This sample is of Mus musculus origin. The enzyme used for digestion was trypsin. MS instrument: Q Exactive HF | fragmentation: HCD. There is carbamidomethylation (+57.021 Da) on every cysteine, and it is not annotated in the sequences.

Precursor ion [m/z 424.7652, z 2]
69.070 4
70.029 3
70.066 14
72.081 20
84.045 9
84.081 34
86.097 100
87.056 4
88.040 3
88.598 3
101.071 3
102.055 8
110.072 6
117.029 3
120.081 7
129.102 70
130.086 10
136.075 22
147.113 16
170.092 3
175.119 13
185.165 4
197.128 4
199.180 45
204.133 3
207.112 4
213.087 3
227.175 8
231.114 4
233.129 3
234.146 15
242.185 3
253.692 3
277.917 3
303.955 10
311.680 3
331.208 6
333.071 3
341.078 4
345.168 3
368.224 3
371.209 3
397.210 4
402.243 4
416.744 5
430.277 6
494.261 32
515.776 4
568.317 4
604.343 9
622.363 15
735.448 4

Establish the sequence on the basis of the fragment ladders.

The precursor's neutral mass is 847.516 Da, given m/z 424.7652 and charge 2+.

y series, read from the C-terminus, beginning at water plus a proton (19.018):
y1 147.113: +128.095 = K
y2 234.146: +87.033 = S
y3 397.210: +163.064 = Y
y4 494.261: +97.051 = P
y5 622.363: +128.102 = K
y6 735.448: +113.085 = L/I
Last y ion to MH+: 113.08 = L/I

Match = IIKPYSK, mass (calc.) = 847.517 Da. Note that the steps do not separate L from I.

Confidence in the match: high, 99%
Annotation: 147.113 is y1 | 234.146 is y2 | 397.210 is y3 | 494.261 is y4 | 622.363 is y5 | 311.680 is y5^2 | 735.448 is y6 | 368.224 is y6^2 | 227.175 is b2 | 129.102 is y1-18 | 130.086 is y1-17 | 604.343 is y5-18 | 199.180 is a2 | 242.185 is internal-IK | 70.066 is immonium P | 84.081 is immonium K-17 | 86.097 is immonium L/I | 136.075 is immonium Y